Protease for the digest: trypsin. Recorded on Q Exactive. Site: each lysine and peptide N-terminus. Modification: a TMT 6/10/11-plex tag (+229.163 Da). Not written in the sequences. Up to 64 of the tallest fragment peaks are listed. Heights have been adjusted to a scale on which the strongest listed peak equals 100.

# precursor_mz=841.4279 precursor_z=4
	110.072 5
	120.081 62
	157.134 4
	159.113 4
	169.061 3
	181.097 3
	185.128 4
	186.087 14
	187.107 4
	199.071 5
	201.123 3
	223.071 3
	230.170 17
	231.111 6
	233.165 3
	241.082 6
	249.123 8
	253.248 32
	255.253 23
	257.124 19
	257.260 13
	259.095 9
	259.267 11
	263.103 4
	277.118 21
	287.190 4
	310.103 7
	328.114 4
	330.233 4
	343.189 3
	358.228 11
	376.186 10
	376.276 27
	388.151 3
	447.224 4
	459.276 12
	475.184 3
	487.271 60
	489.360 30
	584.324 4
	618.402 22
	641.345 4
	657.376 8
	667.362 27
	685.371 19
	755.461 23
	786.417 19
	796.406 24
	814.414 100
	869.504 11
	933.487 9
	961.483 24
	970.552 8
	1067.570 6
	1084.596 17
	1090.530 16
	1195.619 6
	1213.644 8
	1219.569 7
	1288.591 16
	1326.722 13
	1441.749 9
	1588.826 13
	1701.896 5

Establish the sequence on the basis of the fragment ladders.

Taking the precursor at m/z 841.4279 with its charge of 4+, we get a neutral mass of 3361.682 Da.

y-ion ladder, read starting at the C-terminus, from H2O plus a proton (19.018):
y1 376.276: +357.258 = K(+229.16)
y2 489.360: +113.084 = L/I
y3 618.402: +129.042 = E
y4 755.461: +137.059 = H
y5 869.504: +114.043 = N
y6 970.552: +101.048 = T
y7 1084.596: +114.044 = N
y8 1213.644: +129.048 = E
y9 1326.722: +113.078 = L/I
y10 1441.749: +115.027 = D
y11 1588.826: +147.077 = F
y12 1701.896: +113.070 = L/I
Step from the final y ion to the whole peptide (MH+): 1660.79 = unidentified residues

For the b series, read from the N-terminus and start from a proton (1.007):
b1 287.190: +286.183 = G with the terminal +229.16
b2 358.228: +71.038 = A
b3 487.271: +129.043 = E
b4 584.324: +97.053 = P
b5 685.371: +101.047 = T
b6 814.414: +129.043 = E
b7 961.483: +147.069 = F
b8 1090.530: +129.047 = E
b9 1219.569: +129.039 = E

Between the cleavages of b 1219.569 and y 1701.896, by the precursor mass: 442.23 = unidentified residues

Partial sequence: GAEPTEFEE<442.23>LFDLENTNHELK. L = Leu or Ile.

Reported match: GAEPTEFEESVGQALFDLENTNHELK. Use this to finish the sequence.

SVGQA accounts for the 442.23 gap (calc. 442.218).
Calculated mass 3361.672 Da; observed 3361.682 Da.

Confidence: secure, 99%
Assigned peaks: 110.072 (immonium H) | 120.081 (immonium F) | 157.134 (internal-AL-CO) | 159.113 (internal-SV-CO) | 185.128 (internal-AL) | 186.087 (internal-GQ) | 187.107 (internal-SV) | 230.170 (cleaved tag) | 241.082 (internal-EE-H2O) | 249.123 (internal-EF-CO) | 257.124 (internal-GQA) | 259.095 (internal-EE) | 263.103 (internal-FD) | 277.118 (internal-EF) | 287.190 (b1+) | 330.233 (a2+) | 358.228 (b2+) | 376.186 (internal-LFD) | 376.276 (y1+) | 447.224 (internal-ALFD) | 459.276 (a3+) | 487.271 (b3+) | 489.360 (y2+) | 584.324 (b4+) | 618.402 (y3+) | 657.376 (a5+) | 667.362 (b5-H2O+) | 685.371 (b5+) | 755.461 (y4+) | 786.417 (a6+) | 796.406 (b6-H2O+) | 814.414 (b6+) | 869.504 (y5+) | 933.487 (a7+) | 961.483 (b7+) | 970.552 (y6+) | 1067.570 (y7-NH3+) | 1084.596 (y7+) | 1090.530 (b8+) | 1195.619 (y8-H2O+) | 1213.644 (y8+) | 1219.569 (b9+) | 1288.591 (b10-H2O+) | 1326.722 (y9+) | 1441.749 (y10+) | 1588.826 (y11+) | 1701.896 (y12+)